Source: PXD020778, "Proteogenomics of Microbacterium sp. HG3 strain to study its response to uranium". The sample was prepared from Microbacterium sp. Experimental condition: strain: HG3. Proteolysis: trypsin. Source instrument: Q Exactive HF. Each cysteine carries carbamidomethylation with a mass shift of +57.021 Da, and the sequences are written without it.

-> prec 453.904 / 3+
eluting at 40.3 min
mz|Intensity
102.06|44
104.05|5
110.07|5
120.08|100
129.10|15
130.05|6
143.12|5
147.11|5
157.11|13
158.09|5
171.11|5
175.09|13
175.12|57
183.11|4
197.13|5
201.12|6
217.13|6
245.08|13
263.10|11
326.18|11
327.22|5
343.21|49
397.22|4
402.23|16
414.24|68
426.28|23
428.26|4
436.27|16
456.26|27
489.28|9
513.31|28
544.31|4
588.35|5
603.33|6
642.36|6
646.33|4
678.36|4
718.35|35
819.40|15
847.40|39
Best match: RGLEFDQ[+0.9840]VAPAR
Est. probability: 99%
Formula: C59H94N18O19 | Calculated monoisotopic mass: 1358.6943 Da | Matched intensity: 78% | Cleavages seen: 8 of 11 | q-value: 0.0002 | Stretches of unproven order: R1-L3, P10-A11
Identified fragments: imm(E) = 102.06, imm(F) = 120.08, internal GL-CO = 143.12, y1-H2O+ = 157.11, y1-NH3+ = 158.09, internal GL = 171.11, y1+ = 175.12, internal DQ[+0.9840] = 245.08, internal FD = 263.10, y3-NH3+ = 326.18, b3+ = 327.22, y3+ = 343.21, y4-NH3+ = 397.22, y4+ = 414.24, a4+ = 428.26, b4+ = 456.26, y5+ = 513.31, b5+ = 603.33, y6+ = 642.36, b6+ = 718.35, a7+ = 819.40, b7+ = 847.40